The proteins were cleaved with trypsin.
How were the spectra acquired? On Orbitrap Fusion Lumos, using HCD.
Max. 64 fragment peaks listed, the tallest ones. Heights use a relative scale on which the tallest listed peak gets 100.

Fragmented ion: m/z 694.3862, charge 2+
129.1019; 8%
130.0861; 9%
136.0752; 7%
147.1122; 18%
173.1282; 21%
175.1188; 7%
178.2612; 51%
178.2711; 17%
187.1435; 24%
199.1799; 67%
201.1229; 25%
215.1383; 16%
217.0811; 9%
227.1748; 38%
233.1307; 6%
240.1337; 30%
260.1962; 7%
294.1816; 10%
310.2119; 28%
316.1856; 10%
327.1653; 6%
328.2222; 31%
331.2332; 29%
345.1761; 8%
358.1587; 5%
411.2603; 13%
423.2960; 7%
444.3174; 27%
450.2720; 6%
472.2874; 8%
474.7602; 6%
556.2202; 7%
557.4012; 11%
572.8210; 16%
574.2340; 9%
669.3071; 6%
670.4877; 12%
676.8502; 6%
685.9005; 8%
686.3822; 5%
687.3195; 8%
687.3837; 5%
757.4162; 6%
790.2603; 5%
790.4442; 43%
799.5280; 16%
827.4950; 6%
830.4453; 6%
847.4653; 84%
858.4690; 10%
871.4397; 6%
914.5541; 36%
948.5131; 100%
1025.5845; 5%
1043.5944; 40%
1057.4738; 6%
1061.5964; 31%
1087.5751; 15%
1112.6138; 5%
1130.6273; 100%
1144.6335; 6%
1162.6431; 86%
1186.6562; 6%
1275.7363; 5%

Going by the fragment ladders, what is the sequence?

The precursor ion (m/z 694.3862, charge 2+) has a neutral mass of 1386.758 Da.

From the C-terminus, the y series, with water plus one proton (19.018) as its origin:
y1 147.1122: +128.0944 = K
y2 260.1962: +113.0840 = L/I
y3 331.2332: +71.0370 = A
y4 444.3174: +113.0842 = L/I
y5 557.4012: +113.0838 = L/I
y6 670.4877: +113.0865 = L/I
y7 799.5280: +129.0403 = E
y8 914.5541: +115.0261 = D
y9 1043.5944: +129.0403 = E
y10 1130.6273: +87.0329 = S
Gap between the last y ion and the whole peptide (MH+): 257.14 = a mass that would fit E + K, or R + T

So far the sequence reads <gap 257.14>SEDELLLALK, with masses in place of the unread parts. L = Leu or Ile.

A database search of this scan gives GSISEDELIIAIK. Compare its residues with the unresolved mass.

257.14: GSI, 257.138 by calculation
Whole peptide: calculated 1386.761 Da, measured 1386.758.

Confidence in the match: near certain, 99%
Annotated peaks:
129.10	y(1)-H2O
130.09	y(1)-NH3
147.11	y(1)
240.13	b(3)-H2O
260.20	y(2)
327.17	b(4)-H2O
331.23	y(3)
345.18	b(4)
358.16	internal DEL
444.32	y(4)
557.40	y(5)
670.49	y(6)
799.53	y(7)
914.55	y(8)
1025.58	y(9)-H2O
1043.59	y(9)
1112.61	y(10)-H2O
1130.63	y(10)
Further peaks fit a co-eluting peptide: IITLTGPTNAIFK (2+, m/z 694.91): b(2) 227.17, y(2) 294.18, b(3) 328.22, y(7) 790.44, y(8) 847.47, y(9) 948.51, y(10) 1061.60, y(11) 1162.64, y(12) 1275.74